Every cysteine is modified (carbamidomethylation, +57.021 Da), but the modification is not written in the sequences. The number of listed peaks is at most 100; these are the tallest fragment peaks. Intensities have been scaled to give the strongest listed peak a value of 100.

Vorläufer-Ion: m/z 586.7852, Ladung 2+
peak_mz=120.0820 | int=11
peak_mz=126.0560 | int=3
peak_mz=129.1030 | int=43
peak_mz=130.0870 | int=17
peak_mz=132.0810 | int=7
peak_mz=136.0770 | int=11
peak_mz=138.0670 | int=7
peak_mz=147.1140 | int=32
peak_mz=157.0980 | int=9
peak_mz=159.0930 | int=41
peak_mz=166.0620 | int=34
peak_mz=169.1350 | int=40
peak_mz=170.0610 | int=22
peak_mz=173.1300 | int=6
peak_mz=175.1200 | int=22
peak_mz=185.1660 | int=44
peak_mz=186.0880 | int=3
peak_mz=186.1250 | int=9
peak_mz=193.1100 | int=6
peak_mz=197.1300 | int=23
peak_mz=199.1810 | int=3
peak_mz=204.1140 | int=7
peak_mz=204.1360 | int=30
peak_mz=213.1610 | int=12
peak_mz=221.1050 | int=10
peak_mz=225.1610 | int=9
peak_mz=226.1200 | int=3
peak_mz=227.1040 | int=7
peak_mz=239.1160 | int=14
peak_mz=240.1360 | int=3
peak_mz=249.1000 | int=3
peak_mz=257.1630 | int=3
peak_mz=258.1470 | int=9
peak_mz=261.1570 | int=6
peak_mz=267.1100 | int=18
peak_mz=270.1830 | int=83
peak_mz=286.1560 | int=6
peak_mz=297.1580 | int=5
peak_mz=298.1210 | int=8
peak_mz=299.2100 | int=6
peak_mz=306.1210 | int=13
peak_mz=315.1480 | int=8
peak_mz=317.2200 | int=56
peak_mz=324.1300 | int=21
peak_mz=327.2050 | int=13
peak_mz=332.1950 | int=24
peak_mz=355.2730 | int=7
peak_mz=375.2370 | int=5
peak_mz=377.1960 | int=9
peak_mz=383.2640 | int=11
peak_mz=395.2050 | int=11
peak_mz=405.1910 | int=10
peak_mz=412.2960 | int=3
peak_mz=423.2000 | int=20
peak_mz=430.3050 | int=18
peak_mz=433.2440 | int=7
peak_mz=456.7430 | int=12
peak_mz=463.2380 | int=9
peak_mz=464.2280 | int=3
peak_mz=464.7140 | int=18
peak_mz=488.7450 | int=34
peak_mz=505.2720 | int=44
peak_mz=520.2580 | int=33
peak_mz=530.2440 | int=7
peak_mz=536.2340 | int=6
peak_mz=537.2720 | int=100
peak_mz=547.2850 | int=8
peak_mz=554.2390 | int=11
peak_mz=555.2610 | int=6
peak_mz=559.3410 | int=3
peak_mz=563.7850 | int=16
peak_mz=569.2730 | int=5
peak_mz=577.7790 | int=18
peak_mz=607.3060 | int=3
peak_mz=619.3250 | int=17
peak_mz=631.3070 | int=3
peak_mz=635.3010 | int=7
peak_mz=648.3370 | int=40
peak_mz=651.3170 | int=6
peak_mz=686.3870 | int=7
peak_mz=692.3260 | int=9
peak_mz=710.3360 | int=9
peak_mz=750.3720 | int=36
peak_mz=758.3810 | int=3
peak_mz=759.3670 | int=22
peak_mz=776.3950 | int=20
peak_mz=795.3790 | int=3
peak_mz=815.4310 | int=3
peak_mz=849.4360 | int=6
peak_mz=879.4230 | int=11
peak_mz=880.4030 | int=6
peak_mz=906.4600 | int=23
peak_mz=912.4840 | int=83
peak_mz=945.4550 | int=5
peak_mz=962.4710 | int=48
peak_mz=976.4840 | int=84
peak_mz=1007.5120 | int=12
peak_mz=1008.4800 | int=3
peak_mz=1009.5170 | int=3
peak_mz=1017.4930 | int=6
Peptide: (fo)-HTGVMVGMGQK (confidence 85%) or other (confidence 15%)
PTMs: formylation on the N-terminus
Elemental formula: C48H81N15O15S2
Explained intensity: 28%
Bonds covered: 9 of 10
What each peak is:
129.1030	y1-H2O
130.0870	y1-NH3
138.0670	a1
147.1140	y1
166.0620	b1
239.1160	a2
249.1000	b2-H2O
257.1630	y2-H2O
258.1470	y2-NH3
267.1100	b2
306.1210	b3-H2O
324.1300	b3
332.1950	y3
395.2050	a4
405.1910	b4-H2O
423.2000	b4
463.2380	y4
520.2580	y5
536.2340	b5-H2O
554.2390	b5
577.7790	precursor-H2O++
619.3250	y6
635.3010	b6-H2O
692.3260	b7-H2O
710.3360	b7
750.3720	y7
849.4360	y8
906.4600	y9
1007.5120	y10

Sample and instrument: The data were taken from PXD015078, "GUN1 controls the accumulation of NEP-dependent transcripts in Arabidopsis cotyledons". Derived from Arabidopsis thaliana. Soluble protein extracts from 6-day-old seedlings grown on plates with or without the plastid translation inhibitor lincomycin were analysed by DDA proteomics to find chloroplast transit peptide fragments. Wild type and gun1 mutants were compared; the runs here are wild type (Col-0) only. Sample details: strain: Col-0; genotype: wild type; material: seedlings (cotyledons); treatment: lincomycin; time: 6 days after sowing; extract: soluble protein fraction. Digestion enzyme: trypsin. The instrument in this experiment was Q Exactive.